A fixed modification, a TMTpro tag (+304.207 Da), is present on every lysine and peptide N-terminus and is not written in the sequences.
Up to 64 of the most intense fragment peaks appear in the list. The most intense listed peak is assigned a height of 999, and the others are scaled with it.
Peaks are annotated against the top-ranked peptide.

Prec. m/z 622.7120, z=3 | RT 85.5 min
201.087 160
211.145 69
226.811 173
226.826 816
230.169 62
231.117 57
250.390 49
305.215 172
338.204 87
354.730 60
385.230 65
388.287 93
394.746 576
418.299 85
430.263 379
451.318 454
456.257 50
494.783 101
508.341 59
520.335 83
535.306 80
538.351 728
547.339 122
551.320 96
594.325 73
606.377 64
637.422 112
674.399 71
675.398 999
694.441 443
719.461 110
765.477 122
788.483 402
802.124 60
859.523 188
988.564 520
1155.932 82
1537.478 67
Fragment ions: 451.32 is y1, 538.35 is y2, 637.42 is y3, 694.44 is y4, 765.48 is y5, 418.30 is b1, 547.34 is b2, 675.40 is b3, 788.48 is b4, 859.52 is b5, 988.56 is b6, 520.34 is y2-H2O, 201.09 is AE internal, 305.22 is tag ion
Peptide call: LEQIAELAGVSK
Reliability: confident
Modifications: only the fixed ones
Formula: C71[13C]14H146N16[15N]4O25
Backbone bonds with an ion: 11 of 11
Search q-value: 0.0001
Neutral mass: 1865.114 Da
Order taken from the database: none

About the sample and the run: The digestion used trypsin. The experiment used Orbitrap Fusion Lumos as its mass spectrometer.